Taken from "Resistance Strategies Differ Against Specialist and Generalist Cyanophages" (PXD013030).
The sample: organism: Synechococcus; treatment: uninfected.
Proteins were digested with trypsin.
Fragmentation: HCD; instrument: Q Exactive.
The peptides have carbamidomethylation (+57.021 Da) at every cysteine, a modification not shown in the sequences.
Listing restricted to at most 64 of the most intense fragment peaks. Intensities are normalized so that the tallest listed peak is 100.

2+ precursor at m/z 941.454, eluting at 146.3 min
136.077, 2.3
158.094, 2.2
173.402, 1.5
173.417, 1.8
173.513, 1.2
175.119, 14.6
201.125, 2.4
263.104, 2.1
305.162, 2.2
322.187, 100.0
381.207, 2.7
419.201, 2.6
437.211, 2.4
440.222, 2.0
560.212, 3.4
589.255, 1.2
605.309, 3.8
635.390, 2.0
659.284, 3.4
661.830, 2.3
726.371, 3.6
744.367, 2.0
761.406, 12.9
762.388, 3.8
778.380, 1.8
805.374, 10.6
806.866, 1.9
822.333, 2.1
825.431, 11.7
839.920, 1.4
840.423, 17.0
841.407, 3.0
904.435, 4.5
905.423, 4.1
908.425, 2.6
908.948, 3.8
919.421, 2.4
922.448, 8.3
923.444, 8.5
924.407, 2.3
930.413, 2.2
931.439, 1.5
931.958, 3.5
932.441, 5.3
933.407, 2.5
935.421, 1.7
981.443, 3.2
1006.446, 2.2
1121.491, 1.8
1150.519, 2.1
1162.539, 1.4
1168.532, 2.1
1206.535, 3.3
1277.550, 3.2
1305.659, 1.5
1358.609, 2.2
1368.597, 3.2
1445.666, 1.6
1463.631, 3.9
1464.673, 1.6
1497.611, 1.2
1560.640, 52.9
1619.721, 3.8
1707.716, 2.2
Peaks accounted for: 175.119 [y1], 322.187 [y2], 437.211 [y3], 605.309 [y5], 761.406 [y6], 726.371 [y12 2+], 840.423 [y14 2+], 560.212 [b5], 659.284 [b6], 935.421 [b8], 1121.491 [b10], 1445.666 [b13], 158.094 [y1-NH3], 305.162 [y2-NH3], 419.201 [y3-H2O], 744.367 [y6-NH3], 1305.659 [y11-NH3], 932.441 [precursor-H2O 2+], 263.104 [internal-N(+0.98)F], 440.222 [internal-ADRP], 136.077 [imm(Y)]
Assignment: SDVEEVYLADRPAN(+0.98)FR (99%)
Modified residues: deamidation on N14; Elemental formula: C82H124N22O29; Theoretical neutral mass: 1880.8905 Da; Explained intensity: 50%; Bond coverage: 10 of 15; Order taken from the database: S1-D2, V3-E4, Y7-L8, A9-D10, P12-A13